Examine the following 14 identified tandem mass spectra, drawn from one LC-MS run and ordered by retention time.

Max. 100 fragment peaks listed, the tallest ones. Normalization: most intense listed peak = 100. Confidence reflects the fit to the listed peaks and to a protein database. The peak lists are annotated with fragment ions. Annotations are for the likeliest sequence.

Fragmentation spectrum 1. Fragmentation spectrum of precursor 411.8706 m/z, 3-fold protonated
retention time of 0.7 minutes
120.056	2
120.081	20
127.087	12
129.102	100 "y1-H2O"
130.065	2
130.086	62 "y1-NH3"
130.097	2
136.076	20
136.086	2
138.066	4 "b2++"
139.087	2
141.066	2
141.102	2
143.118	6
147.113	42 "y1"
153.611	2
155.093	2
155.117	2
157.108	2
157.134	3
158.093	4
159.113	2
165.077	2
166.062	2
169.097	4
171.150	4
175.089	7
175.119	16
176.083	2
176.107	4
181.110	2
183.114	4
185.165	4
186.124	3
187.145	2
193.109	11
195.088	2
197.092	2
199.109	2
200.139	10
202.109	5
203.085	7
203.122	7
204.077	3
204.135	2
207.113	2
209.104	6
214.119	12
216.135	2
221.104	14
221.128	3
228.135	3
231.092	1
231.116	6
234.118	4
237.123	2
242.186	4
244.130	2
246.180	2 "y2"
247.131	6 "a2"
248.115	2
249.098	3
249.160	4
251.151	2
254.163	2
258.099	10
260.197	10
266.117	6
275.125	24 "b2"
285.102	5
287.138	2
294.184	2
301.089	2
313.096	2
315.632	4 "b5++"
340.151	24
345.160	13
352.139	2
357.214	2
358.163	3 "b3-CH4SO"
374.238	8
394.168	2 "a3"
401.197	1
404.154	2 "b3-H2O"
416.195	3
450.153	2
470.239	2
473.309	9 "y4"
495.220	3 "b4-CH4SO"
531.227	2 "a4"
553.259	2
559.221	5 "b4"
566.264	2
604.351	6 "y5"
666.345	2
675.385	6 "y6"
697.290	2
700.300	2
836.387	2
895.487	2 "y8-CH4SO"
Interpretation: HHM[Oxidation]HAMLNVK [firm, 98%]
Intensity explained: 43%
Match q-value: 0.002

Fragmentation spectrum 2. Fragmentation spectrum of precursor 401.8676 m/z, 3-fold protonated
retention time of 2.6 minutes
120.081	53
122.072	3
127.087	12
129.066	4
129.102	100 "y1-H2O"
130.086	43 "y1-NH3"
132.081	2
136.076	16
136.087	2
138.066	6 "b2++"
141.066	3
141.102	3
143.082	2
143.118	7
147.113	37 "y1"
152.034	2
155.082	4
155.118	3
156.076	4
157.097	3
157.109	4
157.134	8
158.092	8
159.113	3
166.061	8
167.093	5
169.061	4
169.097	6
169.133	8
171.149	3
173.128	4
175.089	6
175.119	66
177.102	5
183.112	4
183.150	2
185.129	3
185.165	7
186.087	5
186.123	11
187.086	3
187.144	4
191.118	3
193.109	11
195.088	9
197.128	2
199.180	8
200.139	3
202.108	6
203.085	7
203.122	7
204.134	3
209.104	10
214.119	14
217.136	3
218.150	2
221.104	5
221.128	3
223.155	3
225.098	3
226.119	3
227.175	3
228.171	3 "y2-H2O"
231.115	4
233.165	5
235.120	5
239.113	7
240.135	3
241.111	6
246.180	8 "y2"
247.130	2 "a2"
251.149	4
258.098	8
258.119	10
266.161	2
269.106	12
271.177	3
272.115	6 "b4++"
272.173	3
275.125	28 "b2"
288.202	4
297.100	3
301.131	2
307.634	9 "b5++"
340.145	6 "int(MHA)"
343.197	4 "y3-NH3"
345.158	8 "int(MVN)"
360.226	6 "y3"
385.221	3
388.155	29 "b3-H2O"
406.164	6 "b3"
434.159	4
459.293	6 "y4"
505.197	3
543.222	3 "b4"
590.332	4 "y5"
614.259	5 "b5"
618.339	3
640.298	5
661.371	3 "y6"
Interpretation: HHMHAMVNVK [firm, 99%]
Intensity explained: 39%
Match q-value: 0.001

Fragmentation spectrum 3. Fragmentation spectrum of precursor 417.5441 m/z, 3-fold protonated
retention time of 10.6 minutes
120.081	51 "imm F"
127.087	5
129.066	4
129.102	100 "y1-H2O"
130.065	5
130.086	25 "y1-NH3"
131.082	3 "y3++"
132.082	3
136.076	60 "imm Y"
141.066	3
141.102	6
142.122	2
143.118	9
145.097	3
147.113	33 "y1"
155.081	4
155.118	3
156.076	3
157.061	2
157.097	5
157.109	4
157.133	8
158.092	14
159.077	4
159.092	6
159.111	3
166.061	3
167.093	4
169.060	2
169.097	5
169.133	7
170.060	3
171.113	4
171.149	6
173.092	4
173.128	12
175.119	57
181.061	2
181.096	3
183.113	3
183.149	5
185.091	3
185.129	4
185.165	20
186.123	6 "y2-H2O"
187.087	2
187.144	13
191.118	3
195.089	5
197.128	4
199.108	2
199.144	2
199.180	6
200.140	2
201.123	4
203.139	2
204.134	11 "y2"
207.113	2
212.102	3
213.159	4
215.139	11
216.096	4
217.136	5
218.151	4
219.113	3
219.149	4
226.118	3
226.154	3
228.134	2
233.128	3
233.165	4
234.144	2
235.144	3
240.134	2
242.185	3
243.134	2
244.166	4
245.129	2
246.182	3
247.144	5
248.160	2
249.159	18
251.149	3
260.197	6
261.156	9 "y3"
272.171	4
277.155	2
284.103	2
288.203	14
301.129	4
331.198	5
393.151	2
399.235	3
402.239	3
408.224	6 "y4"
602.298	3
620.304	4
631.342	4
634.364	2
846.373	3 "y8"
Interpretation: KYIEDGHFGGK [firm, 98%]
Intensity explained: 40%
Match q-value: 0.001
Source protein: K(+)-insensitive pyrophosphate-energized proton pump (hppA, A0A5S4EMP8)

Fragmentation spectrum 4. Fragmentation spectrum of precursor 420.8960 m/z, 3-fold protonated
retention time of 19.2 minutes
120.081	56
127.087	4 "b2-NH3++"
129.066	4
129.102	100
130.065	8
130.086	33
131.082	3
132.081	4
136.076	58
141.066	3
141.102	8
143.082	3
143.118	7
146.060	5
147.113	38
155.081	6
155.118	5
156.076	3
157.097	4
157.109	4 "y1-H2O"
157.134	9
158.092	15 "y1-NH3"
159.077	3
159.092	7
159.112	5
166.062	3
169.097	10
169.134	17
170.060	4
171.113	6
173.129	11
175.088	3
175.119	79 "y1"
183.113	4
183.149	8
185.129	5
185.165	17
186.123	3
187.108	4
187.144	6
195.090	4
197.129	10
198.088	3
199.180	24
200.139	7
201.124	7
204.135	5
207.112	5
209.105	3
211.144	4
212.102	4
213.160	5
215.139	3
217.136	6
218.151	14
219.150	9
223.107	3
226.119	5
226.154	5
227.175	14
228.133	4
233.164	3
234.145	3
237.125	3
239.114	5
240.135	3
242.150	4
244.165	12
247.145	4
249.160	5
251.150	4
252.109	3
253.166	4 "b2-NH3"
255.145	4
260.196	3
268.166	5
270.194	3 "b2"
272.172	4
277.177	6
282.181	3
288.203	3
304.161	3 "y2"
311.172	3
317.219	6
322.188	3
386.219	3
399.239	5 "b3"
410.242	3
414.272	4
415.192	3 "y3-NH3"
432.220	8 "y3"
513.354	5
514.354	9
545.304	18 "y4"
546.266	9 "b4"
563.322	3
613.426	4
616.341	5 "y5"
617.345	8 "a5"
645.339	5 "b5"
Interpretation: LREM[Oxidation]VALQER [firm, 99%]
Intensity explained: 19%
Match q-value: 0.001
Source protein: Hydroxylamine oxidoreductase (SAMN05421863_11413, A0A1I4X7U1)

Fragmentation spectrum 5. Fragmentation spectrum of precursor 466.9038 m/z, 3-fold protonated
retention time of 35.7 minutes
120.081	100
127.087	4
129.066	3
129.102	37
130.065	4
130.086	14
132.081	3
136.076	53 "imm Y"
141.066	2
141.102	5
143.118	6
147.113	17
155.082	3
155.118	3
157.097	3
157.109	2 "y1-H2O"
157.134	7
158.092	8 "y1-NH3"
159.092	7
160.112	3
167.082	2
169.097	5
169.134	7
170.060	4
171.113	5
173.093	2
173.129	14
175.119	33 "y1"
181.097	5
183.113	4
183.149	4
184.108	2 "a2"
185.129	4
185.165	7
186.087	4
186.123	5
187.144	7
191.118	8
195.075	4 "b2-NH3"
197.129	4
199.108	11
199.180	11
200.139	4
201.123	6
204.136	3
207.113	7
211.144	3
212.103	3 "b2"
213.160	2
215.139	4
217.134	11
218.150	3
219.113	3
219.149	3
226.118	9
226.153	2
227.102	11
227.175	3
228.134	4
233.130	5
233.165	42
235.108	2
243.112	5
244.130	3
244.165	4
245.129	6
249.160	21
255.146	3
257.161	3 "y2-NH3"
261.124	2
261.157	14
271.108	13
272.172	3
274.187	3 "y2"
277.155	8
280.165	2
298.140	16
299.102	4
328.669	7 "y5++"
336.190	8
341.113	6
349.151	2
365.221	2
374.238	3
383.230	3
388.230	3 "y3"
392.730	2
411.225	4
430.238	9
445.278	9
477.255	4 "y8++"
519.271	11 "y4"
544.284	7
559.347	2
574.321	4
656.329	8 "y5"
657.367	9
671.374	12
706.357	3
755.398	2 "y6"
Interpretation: NPYAPTVHMNVR [firm, 99%]
Intensity explained: 19%
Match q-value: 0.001
Source protein: Oxygen-dependent coproporphyrinogen-III oxidase (hemF, A0A285C2F2)

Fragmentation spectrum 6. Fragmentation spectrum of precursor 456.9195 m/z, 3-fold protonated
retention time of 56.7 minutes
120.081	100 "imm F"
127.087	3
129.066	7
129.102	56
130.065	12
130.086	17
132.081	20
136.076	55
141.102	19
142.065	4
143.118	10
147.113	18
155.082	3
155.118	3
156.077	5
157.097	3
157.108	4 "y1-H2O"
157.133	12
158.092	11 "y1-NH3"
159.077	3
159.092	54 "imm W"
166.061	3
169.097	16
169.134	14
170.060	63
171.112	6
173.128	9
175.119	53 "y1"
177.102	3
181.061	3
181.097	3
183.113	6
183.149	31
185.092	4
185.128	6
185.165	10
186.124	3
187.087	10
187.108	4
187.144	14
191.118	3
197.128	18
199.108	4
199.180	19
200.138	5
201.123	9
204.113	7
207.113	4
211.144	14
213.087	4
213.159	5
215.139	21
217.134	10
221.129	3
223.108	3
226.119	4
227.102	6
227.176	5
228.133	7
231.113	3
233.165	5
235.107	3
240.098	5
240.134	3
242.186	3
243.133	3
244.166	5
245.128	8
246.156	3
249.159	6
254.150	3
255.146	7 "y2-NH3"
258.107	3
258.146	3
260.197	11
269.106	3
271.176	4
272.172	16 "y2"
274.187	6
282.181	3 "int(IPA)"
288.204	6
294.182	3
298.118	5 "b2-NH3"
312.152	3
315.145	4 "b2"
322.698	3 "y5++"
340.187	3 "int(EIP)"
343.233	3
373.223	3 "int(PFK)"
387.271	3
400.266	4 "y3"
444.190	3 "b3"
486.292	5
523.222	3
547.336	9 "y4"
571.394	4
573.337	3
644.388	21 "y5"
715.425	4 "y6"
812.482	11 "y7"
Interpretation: WQEIPAPFKPR [firm, 99%]
Intensity explained: 31%
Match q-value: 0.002

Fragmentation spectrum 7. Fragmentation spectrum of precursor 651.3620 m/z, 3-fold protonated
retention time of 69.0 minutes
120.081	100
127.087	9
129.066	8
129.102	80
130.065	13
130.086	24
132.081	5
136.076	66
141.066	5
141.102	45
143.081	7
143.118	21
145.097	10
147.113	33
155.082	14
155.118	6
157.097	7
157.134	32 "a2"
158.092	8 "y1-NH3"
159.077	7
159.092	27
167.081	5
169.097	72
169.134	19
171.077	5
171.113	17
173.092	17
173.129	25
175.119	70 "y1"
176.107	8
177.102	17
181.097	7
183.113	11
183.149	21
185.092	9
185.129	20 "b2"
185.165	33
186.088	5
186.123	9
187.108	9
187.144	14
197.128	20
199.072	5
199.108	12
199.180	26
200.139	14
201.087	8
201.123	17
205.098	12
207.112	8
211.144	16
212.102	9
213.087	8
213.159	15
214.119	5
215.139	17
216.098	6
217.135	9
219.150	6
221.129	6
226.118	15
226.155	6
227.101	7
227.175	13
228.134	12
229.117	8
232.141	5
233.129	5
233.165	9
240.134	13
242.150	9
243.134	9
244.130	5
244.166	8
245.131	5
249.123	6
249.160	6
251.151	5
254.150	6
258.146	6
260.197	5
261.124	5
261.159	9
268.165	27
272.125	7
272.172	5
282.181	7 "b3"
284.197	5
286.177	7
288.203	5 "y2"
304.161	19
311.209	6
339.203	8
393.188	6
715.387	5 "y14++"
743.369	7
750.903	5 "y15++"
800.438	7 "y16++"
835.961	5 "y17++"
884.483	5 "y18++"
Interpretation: IAPAVAEAAMASGVATRPIR [good, 90%]
Intensity explained: 12%
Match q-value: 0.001

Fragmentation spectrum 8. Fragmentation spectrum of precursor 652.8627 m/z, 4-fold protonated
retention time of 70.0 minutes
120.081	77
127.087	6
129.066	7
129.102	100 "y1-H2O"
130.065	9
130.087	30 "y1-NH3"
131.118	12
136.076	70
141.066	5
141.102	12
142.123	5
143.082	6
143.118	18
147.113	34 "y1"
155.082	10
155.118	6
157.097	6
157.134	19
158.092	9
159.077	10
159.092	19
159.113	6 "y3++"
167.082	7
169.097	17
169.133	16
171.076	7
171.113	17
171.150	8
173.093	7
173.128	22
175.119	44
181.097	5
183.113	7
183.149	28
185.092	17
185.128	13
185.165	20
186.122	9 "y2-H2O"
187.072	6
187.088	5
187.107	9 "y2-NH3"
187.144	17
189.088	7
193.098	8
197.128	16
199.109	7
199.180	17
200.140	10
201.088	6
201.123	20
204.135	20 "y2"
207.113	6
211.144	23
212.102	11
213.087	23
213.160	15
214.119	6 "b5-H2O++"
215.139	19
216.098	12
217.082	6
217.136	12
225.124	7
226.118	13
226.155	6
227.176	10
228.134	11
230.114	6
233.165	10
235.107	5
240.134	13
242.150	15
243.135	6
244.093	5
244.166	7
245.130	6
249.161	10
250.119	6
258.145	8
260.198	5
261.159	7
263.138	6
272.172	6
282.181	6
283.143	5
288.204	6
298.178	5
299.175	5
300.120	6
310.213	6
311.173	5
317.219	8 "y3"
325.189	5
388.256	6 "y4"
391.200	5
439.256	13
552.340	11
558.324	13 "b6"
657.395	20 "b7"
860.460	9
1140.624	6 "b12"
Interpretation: KTASGIVIPDSAAEKPDQGEILAIGK [good, 90%]
Intensity explained: 20%
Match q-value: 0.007
Source protein: Co-chaperonin GroES (groES, A0A0S3AG00)

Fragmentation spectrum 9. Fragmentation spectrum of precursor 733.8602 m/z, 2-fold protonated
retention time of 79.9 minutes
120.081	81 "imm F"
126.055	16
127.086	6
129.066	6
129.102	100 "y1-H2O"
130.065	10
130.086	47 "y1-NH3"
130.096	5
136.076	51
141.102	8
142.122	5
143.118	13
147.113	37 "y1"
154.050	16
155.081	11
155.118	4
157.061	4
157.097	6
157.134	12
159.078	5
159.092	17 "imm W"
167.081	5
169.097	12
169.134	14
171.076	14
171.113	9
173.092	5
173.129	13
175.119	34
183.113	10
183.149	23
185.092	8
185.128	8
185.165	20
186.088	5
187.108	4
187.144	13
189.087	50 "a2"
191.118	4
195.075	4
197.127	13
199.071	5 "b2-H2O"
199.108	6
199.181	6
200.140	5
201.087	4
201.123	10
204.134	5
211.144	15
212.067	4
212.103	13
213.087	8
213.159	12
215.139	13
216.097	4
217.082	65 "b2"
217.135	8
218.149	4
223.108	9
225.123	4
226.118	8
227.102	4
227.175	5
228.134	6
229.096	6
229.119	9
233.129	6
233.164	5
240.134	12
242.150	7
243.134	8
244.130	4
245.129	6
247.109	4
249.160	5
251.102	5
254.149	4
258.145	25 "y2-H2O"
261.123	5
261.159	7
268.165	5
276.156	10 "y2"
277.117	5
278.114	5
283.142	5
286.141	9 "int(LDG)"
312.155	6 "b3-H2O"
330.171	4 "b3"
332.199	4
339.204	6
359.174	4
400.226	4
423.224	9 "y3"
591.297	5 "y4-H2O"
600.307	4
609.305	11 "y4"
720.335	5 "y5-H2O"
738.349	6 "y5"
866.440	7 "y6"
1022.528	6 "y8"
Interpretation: SELDGVKEWFEK [firm, 99%]
Intensity explained: 42%
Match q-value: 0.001

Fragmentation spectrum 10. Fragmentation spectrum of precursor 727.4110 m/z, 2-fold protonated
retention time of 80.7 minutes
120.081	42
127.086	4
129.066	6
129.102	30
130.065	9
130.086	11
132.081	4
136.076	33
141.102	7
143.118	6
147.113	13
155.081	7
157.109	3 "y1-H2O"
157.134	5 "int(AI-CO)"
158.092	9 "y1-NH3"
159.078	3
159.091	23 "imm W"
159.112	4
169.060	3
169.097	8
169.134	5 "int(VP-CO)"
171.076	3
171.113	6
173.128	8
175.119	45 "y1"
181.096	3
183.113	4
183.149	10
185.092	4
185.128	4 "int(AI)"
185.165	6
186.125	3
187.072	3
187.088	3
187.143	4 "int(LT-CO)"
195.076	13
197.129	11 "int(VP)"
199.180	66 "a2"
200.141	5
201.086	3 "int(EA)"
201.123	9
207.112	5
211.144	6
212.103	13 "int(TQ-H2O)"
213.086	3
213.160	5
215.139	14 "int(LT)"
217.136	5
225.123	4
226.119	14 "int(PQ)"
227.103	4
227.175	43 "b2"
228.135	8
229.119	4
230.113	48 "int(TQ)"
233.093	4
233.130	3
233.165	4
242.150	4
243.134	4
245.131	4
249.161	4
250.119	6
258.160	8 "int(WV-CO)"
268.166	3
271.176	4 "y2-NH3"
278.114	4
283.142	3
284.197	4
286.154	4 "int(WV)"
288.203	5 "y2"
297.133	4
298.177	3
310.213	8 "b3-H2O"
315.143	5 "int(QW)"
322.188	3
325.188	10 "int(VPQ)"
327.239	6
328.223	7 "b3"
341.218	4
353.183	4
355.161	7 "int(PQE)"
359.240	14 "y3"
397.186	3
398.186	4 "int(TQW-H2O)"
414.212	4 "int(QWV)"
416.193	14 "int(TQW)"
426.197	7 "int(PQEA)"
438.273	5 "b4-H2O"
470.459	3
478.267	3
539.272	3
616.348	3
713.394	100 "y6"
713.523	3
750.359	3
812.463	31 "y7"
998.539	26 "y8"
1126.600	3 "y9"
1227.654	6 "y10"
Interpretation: LLTQWVPQEAIR [firm, 99%]
Intensity explained: 59%
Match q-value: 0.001

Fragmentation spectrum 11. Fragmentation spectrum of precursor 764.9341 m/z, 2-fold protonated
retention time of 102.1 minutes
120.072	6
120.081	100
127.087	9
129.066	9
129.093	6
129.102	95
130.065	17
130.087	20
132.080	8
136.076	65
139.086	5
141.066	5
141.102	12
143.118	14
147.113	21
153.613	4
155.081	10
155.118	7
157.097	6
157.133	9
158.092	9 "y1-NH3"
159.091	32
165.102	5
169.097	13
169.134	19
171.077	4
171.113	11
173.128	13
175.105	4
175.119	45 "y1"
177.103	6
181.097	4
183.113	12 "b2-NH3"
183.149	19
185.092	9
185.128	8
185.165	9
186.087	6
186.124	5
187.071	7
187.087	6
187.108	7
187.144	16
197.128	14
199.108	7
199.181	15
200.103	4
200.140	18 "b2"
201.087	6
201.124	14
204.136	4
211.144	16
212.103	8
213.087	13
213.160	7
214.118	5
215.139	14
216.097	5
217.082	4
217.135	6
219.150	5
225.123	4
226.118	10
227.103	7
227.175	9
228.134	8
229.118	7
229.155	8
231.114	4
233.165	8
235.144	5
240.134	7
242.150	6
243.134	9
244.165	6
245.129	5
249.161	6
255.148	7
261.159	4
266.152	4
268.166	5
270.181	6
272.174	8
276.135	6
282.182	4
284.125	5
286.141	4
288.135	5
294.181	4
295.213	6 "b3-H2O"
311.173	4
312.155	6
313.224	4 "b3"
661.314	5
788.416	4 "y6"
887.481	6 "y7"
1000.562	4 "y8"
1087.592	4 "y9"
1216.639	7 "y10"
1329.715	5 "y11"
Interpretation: AKLESLVEELIER [good, 90%]
Intensity explained: 12%
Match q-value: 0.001

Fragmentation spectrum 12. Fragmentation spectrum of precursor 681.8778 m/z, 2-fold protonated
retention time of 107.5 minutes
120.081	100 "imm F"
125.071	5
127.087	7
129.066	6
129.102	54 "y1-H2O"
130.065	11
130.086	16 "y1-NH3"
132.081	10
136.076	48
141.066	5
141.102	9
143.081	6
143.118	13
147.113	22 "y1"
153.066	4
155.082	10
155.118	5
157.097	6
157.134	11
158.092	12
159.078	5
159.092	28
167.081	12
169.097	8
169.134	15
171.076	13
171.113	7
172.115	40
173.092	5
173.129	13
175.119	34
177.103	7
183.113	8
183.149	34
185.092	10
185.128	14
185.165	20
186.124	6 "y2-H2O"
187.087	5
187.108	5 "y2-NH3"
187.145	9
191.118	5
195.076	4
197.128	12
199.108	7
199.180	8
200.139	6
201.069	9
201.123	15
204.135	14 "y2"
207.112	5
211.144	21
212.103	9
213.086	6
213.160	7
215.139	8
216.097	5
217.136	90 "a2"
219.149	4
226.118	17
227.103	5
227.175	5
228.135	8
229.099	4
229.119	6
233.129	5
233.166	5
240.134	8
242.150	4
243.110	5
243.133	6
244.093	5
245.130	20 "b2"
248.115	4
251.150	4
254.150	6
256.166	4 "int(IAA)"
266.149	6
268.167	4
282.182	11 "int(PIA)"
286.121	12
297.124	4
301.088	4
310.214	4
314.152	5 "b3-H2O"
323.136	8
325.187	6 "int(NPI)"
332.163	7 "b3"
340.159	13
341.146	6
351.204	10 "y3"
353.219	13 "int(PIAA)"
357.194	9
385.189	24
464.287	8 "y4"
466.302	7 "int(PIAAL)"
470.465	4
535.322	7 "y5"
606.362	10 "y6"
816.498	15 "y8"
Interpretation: MLSTNPIAALFGK [firm, 99%]
Intensity explained: 36%
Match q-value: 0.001

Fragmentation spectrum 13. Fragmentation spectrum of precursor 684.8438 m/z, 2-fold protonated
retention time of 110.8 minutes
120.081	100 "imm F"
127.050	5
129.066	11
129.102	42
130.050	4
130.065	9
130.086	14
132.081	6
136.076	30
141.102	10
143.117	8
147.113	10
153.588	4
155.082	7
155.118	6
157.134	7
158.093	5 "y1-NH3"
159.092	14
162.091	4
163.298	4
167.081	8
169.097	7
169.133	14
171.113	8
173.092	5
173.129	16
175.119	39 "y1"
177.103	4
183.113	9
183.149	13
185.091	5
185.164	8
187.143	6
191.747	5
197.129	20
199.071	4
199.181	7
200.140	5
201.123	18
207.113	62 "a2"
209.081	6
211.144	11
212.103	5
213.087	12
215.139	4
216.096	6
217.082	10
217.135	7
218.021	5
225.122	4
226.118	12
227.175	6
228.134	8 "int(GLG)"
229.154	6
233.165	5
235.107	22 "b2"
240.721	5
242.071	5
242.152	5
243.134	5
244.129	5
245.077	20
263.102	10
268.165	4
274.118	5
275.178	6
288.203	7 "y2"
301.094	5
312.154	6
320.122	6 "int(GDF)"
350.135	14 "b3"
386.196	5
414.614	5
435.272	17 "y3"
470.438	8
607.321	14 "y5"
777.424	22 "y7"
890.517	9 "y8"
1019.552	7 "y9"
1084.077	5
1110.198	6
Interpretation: SFDELGLGDFLR [firm, 99%]
Intensity explained: 37%
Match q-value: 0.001

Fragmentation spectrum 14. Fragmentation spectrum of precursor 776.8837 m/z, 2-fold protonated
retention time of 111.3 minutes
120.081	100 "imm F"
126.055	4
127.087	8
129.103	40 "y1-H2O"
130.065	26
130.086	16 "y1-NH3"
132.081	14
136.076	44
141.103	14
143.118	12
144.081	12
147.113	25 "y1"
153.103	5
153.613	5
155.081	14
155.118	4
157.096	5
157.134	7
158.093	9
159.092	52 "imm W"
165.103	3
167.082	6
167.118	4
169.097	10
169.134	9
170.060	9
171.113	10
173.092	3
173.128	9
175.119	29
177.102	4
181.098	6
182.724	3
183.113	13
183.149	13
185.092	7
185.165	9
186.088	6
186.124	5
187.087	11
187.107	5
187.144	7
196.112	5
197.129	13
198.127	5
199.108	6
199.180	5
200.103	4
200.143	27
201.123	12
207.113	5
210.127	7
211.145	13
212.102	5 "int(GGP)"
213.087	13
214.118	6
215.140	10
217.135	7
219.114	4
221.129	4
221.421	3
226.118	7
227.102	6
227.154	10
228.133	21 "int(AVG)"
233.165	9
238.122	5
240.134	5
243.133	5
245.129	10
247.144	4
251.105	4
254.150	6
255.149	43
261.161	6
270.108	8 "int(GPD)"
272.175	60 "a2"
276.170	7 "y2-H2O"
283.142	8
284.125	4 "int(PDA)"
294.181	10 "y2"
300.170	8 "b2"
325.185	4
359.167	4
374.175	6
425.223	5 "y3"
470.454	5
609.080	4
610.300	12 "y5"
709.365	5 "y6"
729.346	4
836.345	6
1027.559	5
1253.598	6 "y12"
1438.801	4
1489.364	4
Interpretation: WLFGGPDAVGQMFK [good, 90%]
Intensity explained: 36%
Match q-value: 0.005
Source protein: Poly(3-hydroxyalkanoate) polymerase subunit PhaC (ACCUM_0739, A0A5S4ETJ4)

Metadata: Long-term metaproteomics, resolved with metagenomes, was combined with ex situ kinetic tests to study the ecophysiology of a nitrous oxide (N2O)-emitting wastewater treatment plant community across seasons. The aim was to find the environmental and operational triggers of nitrification imbalance that lead to N2O emissions. Runs are activated sludge biomass samples collected over time. Sample details: organism: wastewater treatment plant microbial community; extract: total protein, tryptic peptides. Proteolytic enzyme: trypsin. Setup: Q Exactive Plus, HCD.